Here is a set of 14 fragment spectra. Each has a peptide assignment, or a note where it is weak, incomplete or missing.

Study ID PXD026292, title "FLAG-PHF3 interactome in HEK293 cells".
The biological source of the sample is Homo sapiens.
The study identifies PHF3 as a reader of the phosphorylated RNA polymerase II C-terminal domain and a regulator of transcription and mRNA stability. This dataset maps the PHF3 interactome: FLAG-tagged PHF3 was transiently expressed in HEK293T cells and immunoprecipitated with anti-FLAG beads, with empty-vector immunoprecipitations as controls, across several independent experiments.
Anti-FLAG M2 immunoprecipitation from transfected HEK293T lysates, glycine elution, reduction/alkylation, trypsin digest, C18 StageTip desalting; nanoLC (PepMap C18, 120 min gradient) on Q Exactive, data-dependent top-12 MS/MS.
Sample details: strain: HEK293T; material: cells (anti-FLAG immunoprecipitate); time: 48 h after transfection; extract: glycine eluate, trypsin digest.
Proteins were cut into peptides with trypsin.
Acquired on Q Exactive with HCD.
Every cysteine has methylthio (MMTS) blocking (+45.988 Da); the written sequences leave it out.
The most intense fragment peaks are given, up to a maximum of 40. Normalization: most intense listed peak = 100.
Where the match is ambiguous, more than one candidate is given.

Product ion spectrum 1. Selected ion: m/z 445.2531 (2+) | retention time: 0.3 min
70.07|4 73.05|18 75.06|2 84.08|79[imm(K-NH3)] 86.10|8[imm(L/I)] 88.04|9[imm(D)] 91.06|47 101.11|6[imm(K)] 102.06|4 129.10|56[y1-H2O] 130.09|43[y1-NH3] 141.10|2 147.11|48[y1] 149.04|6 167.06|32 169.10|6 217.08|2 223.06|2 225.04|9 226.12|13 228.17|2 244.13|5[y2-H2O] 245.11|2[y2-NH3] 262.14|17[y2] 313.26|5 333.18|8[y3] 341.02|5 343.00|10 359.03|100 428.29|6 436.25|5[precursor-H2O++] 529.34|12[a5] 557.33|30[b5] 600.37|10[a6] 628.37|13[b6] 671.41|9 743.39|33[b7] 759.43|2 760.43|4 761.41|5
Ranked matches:
1. SKDLLADK - 85%
Mods: none | Chemical formula: C38H68N10O14 | Measured neutral mass: 888.492 Da

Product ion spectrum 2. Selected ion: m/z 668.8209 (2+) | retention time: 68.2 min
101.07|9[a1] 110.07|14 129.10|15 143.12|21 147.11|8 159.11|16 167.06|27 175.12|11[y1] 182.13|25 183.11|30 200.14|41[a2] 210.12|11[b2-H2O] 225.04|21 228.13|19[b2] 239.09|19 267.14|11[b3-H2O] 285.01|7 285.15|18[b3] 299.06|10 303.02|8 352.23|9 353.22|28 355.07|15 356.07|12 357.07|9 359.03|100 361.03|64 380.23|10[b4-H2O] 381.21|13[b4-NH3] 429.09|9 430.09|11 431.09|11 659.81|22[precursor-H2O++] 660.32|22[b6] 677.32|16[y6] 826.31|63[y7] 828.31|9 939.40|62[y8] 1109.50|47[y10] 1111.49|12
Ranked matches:
1. QVGIICGQESTR - 99%
Mods: only the fixed ones | Chemical formula: C53H93N17O19S2 | Measured neutral mass: 1335.627 Da

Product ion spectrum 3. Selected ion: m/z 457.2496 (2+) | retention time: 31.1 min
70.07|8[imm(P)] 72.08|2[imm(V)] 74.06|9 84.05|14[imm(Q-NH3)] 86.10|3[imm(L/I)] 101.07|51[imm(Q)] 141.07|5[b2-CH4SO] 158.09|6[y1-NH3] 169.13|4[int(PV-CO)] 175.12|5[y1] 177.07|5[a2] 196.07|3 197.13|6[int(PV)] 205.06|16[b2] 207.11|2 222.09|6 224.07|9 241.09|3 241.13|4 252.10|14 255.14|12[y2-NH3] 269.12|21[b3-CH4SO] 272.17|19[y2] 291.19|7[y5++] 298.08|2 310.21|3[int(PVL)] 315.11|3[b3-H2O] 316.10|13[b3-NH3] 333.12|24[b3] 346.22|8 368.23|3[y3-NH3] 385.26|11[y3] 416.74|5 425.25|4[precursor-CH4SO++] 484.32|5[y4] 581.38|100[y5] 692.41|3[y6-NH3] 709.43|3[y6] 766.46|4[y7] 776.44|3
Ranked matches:
1. M[Oxidation]GQPVLPR - 99%
Mods: oxidation on M1 | Chemical formula: C39H68N12O11S | Measured neutral mass: 912.485 Da

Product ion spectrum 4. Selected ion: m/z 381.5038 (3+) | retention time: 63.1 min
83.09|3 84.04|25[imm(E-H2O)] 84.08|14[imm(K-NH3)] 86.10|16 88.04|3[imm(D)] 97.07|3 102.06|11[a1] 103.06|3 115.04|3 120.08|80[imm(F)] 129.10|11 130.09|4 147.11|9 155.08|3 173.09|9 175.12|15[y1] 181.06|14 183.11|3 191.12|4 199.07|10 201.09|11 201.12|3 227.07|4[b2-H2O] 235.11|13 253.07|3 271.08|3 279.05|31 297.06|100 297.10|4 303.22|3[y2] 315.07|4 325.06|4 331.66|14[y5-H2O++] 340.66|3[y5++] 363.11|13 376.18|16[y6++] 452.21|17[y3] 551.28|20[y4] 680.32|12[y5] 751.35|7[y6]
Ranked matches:
1. EDFAEVCKR - 99%
Mods: only the fixed ones | Chemical formula: C47H75N13O16S2 | Measured neutral mass: 1141.490 Da

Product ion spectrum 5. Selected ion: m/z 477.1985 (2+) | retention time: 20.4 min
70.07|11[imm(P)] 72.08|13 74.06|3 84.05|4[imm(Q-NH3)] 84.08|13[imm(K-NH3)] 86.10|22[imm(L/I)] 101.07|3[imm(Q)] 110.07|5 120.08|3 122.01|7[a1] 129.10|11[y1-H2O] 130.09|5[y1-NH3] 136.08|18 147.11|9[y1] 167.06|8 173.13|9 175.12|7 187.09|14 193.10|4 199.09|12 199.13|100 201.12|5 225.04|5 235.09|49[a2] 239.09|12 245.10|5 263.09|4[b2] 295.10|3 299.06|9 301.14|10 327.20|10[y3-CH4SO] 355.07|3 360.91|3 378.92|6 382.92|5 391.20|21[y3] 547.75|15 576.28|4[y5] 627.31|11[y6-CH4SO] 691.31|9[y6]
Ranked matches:
1. CLDGQPM[Oxidation]K - 99%
Mods: oxidation on M7 | Chemical formula: C37H64N10O13S3 | Measured neutral mass: 952.382 Da

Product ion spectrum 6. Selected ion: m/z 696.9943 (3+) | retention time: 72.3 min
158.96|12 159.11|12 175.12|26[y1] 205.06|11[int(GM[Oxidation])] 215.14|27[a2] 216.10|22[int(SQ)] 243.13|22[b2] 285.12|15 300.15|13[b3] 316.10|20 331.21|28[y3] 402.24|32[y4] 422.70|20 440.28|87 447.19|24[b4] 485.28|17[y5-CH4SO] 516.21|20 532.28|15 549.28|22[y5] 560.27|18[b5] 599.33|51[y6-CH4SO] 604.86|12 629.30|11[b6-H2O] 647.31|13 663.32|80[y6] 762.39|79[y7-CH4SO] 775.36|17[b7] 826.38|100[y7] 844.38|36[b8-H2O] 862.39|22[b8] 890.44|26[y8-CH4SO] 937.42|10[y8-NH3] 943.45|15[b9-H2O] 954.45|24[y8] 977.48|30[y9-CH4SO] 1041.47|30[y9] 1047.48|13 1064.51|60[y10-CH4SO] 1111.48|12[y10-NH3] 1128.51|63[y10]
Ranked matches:
1. LEGM[Oxidation]LSQSVSSQYNM[Oxidation]AGVR - 99%
Mods: oxidation on M4 and oxidation on M15 | Chemical formula: C85H141N25O32S2 | Measured neutral mass: 2087.961 Da

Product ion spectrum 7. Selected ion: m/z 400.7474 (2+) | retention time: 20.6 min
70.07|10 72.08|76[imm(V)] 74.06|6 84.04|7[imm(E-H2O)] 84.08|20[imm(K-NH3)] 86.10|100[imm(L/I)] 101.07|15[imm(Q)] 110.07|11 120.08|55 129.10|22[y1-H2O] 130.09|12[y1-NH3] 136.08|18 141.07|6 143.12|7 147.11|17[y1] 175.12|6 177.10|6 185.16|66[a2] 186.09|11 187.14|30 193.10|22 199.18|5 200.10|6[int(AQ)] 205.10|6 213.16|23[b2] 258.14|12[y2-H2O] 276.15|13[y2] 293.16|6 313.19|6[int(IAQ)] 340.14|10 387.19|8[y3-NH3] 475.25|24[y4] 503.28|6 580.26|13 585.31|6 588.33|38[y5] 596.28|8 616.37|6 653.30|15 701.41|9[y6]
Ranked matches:
1. VLIAQEK - 99%
Mods: none | Chemical formula: C36H65N9O11 | Measured neutral mass: 799.480 Da

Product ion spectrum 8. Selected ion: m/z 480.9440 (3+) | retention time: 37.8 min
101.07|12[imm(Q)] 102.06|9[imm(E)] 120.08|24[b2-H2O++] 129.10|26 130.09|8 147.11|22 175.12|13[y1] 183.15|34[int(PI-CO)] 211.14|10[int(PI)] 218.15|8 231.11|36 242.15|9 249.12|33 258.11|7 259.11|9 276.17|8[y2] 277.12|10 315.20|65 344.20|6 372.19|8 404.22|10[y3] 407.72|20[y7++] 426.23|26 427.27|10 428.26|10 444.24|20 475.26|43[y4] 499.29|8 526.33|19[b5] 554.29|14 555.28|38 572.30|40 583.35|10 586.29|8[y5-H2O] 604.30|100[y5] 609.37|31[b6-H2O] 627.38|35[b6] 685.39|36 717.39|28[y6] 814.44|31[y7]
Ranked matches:
1. KQGIVTPIEAQTR - 99%
Mods: none | Chemical formula: C62H109N19O20 | Measured neutral mass: 1439.810 Da

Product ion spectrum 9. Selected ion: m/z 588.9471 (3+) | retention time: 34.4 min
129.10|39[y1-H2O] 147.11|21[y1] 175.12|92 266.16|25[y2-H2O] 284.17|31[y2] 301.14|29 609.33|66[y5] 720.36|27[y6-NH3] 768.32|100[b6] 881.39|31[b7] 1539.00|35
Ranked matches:
1. KYM[Oxidation]EEAIM[Oxidation]QPLDHK - 90%
Mods: oxidation on M3 and oxidation on M8 | Chemical formula: C76H121N19O25S2 | Measured neutral mass: 1763.819 Da

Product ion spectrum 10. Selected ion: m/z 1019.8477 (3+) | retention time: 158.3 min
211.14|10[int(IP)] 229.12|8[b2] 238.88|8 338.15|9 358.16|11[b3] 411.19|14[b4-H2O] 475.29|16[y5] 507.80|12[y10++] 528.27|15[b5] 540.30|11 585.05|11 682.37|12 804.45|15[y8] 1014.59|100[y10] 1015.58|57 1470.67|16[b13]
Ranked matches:
1. EVEAVIPDHCIFASNTSALPISEIAAVSK - 90%
Mods: only the fixed ones | Chemical formula: C134H217N33O44S2 | Measured neutral mass: 3056.521 Da

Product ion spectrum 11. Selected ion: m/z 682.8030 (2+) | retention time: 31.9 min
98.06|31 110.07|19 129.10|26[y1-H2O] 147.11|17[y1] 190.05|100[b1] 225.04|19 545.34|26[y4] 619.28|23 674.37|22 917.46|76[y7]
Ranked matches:
1. [Acetyl]-M[Oxidation]EEDQELERK - 90%
Mods: acetylation on the N-terminus and oxidation on M1 | Chemical formula: C54H89N15O24S | Measured neutral mass: 1363.591 Da

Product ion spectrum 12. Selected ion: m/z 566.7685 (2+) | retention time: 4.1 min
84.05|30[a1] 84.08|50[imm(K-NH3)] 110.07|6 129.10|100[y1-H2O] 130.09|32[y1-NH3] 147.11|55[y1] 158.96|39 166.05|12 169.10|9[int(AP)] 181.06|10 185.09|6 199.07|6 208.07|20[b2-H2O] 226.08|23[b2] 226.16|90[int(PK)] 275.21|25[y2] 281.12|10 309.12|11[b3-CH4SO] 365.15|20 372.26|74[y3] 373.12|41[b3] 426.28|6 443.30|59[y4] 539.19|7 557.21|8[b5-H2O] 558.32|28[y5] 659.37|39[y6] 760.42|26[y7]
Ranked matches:
1. [Gln->pyro-Glu]-QNM[Oxidation]TTDAPKK - 99%
Mods: cyclisation to pyroglutamate on the N-terminus and oxidation on M3 | Chemical formula: C46H77N13O18S | Measured neutral mass: 1131.522 Da

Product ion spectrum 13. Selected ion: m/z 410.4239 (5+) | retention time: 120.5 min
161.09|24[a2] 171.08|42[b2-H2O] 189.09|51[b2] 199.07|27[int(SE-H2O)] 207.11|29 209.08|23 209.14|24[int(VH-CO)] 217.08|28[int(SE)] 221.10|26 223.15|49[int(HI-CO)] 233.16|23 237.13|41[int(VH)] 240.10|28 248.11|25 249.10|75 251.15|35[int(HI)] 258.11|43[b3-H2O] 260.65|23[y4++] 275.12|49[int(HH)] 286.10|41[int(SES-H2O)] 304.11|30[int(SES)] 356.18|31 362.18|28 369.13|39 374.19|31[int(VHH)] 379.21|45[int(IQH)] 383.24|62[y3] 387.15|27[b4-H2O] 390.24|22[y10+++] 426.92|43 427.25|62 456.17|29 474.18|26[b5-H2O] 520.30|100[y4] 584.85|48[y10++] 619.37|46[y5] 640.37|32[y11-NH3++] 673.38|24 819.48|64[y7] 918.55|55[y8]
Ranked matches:
1. STSESFIQHIVSLVHHVK - 90%
Mods: none | Chemical formula: C92H146N26O27 | Measured neutral mass: 2047.083 Da

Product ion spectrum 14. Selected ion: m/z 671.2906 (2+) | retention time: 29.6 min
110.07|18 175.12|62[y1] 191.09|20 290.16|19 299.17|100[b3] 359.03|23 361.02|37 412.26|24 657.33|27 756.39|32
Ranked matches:
1. QGLDEM[Oxidation]YNEAR - 60%
Measured neutral mass: 1340.567 Da